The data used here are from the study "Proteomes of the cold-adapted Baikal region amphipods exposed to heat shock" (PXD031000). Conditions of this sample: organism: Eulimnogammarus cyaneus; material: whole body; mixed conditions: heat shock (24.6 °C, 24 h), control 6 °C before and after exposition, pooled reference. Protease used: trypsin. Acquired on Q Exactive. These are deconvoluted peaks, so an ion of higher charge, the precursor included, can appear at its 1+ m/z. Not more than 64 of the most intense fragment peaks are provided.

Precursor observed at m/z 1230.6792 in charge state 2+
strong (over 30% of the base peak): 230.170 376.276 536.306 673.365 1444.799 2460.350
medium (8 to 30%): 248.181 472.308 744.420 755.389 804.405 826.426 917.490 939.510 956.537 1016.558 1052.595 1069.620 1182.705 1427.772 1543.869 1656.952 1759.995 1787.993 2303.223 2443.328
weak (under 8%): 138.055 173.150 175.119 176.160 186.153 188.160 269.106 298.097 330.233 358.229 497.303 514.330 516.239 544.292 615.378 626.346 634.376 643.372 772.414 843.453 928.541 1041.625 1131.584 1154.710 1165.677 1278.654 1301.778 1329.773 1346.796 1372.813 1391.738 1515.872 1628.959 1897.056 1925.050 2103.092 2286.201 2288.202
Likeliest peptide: [+229.1629]-QRQ[+0.9840]EALLMFDVLIHC[+57.0215]K[+229.1629] [0.45] or [+229.1629]-QRQ[+0.9840]EALMLFDVLIHC[+57.0215]K[+229.1629] [0.30]
Peaks accounted for (top candidate):
mz,ion
230.170,tag ion
330.233,a1
358.229,b1
376.276,y1
497.303,b2-NH3
514.330,b2
536.306,y2
615.378,a3
626.346,b3-NH3
643.372,b3
673.365,y3
744.420,a4
755.389,b4-NH3
772.414,b4
826.426,b5-NH3
843.453,b5
928.541,a6
939.510,b6-NH3
956.537,b6
1041.625,a7
1052.595,b7-NH3
1069.620,b7
1391.738,y9
1759.995,a13
1787.993,b13
1897.056,a14
1925.050,b14
2460.350,parent